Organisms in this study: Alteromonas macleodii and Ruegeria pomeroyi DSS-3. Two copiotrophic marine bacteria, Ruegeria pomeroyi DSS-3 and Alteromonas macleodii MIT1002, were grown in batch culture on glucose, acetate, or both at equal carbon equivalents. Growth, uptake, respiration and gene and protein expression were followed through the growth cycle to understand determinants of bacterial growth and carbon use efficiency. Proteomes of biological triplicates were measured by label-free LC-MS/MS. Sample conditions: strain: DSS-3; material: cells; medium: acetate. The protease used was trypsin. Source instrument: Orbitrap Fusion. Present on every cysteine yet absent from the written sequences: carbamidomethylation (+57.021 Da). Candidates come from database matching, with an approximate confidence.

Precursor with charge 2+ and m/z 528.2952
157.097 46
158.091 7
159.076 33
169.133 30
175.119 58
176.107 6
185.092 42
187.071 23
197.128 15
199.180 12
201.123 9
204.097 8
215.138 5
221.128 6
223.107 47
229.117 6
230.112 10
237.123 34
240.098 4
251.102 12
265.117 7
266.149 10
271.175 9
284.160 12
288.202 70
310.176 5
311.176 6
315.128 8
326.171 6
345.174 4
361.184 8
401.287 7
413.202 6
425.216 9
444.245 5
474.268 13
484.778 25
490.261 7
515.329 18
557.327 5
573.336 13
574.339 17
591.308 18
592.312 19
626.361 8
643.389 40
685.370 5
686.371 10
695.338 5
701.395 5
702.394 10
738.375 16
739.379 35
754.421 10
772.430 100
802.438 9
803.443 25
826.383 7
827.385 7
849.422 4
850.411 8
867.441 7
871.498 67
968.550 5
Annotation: {"y6": 772.430, "y2": 288.202, "y7": 871.498, "y1": 175.119, "a2": 157.097, "b2": 185.092, "y5": 643.389, "internal PV-CO": 169.133, "y8²⁺": 484.778, "y4": 515.329, "internal PV": 197.128, "b3": 284.160, "b3-H2O": 266.149, "y6-H2O": 754.421, "internal VE-CO": 201.123, "y2-NH3": 271.175, "y5-NH3": 626.361, "y1-NH3": 158.091, "y3": 401.287, "b4": 413.202, "internal VE": 229.117, "internal PVE": 326.171, "y8": 968.550}
Suggested sequence: SPVEQNILR 0.99
Formula: C45H78N14O15
Precursor mass error: -1.2 ppm
Explained intensity: 55%
Bond coverage: 8 of 8
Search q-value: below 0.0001
Source protein: NAD(P) transhydrogenase subunit beta (pntB, Q5LPM9)
Stretches of unproven order: none